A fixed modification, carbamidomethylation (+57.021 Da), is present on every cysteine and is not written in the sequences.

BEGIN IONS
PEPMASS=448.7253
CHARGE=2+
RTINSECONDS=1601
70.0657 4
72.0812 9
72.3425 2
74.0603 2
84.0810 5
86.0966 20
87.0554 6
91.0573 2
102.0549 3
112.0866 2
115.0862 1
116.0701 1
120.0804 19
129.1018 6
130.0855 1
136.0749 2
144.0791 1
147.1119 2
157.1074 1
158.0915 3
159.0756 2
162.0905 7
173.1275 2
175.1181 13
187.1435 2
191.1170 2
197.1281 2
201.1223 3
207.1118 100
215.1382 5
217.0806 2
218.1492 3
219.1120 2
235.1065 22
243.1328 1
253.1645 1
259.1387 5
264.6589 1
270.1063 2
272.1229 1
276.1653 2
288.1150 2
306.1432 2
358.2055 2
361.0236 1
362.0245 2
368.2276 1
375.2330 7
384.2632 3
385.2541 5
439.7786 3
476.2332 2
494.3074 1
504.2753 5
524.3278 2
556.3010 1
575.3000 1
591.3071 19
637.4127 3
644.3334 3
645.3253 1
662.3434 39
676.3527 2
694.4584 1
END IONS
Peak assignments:
  175.1181 y1
  276.1653 y2
  375.2330 y3
  504.2753 y4
  591.3071 y5
  662.3434 y6
  235.1065 b2
  306.1432 b3
  157.1074 y1-H2O
  158.0915 y1-NH3
  259.1387 y2-NH3
  358.2055 y3-NH3
  644.3334 y6-H2O
  207.1118 a2
  159.0756 int(AS)
  173.1275 int(VT-CO)
  191.1170 int(FA-CO)
  201.1223 int(VT)
  217.0806 int(SE)
  219.1120 int(FA)
  270.1063 int(ASE-H2O)
  288.1150 int(ASE)
  72.0812 V immonium
  74.0603 T immonium
  102.0549 E immonium
  112.0866 R-NH3 immonium
  120.0804 F immonium
Peptide call: SFASEVTR
Estimated probability: 99%
Other candidates: none found
Elemental formula: C38H61N11O14
Monoisotopic mass: 895.4399 Da
Error: -4.3 ppm
Intensity explained: 72%
Cleavages seen: 6 of 7
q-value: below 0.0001
Organism: Nitrospira moscoviensis
Residues the ladder does not order: S1-F2

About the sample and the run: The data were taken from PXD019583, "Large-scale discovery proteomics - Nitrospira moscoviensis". The sample was obtained from Nitrospira moscoviensis. Sample details: run type: fraction series; strain: M-1; genome: NZ_CP011801.1; material: cells; medium: NOB mineral salts medium with nitrite; setting: membrane bioreactor, steady state; extract: soluble protein fraction, high pH reversed-phase fractionated; fraction: high pH fraction 8. Enzyme used for proteolysis: trypsin. Run on Q Exactive.